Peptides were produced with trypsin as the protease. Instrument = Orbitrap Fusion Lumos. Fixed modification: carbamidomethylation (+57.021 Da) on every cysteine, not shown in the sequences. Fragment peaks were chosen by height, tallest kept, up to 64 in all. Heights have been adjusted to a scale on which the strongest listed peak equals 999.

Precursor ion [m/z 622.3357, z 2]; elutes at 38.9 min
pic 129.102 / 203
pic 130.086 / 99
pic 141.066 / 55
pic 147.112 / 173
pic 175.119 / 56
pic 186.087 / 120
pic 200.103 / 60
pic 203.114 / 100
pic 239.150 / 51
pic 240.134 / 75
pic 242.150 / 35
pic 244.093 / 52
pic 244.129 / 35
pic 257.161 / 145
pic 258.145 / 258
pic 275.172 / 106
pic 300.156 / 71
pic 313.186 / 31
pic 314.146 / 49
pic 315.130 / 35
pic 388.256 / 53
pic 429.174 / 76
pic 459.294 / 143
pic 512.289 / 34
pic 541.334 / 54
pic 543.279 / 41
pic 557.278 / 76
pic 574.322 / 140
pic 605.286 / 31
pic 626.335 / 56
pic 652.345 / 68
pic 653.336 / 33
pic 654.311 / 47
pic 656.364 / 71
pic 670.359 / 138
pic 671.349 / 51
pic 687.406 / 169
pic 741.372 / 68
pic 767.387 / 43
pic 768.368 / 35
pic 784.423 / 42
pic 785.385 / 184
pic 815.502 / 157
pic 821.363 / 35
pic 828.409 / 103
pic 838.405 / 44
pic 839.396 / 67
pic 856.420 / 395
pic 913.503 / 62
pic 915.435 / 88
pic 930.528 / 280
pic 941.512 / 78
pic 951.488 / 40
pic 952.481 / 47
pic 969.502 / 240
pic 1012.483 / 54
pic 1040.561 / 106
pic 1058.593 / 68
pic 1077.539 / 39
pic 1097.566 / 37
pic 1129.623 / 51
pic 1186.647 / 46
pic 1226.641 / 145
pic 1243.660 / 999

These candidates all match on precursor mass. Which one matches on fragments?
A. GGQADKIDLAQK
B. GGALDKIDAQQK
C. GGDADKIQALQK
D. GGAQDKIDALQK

Best fit: D
Matching b and y ions: 16 for A, 8 for B, 10 for C and 19 for D.

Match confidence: 99%
Peak assignments: b9 (856.420); y8 (930.528); y2-NH3 (258.145); b10 (969.502); y1-H2O (129.102); b8 (785.385); y1 (147.112); y6 (687.406); y7 (815.502); y2-H2O (257.161); y4 (459.294); y5 (574.322); b7 (670.359); b3 (186.087); y2 (275.172); y1-NH3 (130.086); a10 (941.512); b5 (429.174); internal IDA (300.156); y9 (1058.593); b7-H2O (652.345); b9-NH3 (839.396); y8-NH3 (913.503); internal AQ (200.103); y3 (388.256); internal QD (244.093); y10 (1129.623); b4 (314.146); b10-NH3 (952.481); y11 (1186.647); b9-H2O (838.405); b10-H2O (951.488); b11 (1097.566); internal DK (244.129); internal AQD (315.130); internal LQ (242.150); b7-NH3 (653.336); internal ALQ (313.186)